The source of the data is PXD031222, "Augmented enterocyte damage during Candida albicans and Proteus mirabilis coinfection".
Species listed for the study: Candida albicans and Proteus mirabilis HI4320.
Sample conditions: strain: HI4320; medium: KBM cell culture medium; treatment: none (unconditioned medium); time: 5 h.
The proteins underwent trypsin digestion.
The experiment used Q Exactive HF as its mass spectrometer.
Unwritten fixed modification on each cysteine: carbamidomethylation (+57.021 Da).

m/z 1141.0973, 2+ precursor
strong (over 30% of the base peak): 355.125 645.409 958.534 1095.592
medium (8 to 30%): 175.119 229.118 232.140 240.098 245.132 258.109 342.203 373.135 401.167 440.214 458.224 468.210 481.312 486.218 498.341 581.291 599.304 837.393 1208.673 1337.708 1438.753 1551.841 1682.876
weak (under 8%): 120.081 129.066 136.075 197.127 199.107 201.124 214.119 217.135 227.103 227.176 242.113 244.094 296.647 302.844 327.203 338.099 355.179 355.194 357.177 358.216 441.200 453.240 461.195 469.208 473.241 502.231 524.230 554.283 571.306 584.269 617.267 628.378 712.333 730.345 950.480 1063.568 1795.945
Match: EQDLLMLTELHPTDFPLLR - firm, 99%
Modifications: none | Calculated mass: 2280.1824 Da | Explained intensity: 79% | From protein: Ribosomal RNA large subunit methyltransferase J (rlmJ, B4EZ76) | Location: 110-128 | Protein's organism: Proteus mirabilis | Precursor neutral mass: 2280.180 Da | Order taken from the database: E1-Q2, P12-D14, P16-L18
Assignments: 175.119: y1; 498.341: y4; 645.409: y5; 958.534: y8; 1095.592: y9; 1208.673: y10; 1337.708: y11; 1438.753: y12; 1551.841: y13; 1682.876: y14; 1795.945: y15; 258.109: b2; 373.135: b3; 486.218: b4; 599.304: b5; 730.345: b6; 481.312: y4-NH3; 628.378: y5-NH3; 240.098: b2-H2O; 355.125: b3-H2O; 468.210: b4-H2O; 581.291: b5-H2O; 712.333: b6-H2O; 458.224: a4; 571.306: a5; 199.107: PT internal; 201.124: DL-CO internal; 217.135: LM-CO internal; 227.176: LL internal; 229.118: DL internal; 244.094: QD internal; 245.132: LM internal; 342.203: DLL internal; 357.177: QDL internal; 358.216: LLM internal; 473.241: DLLM internal; 120.081: imm F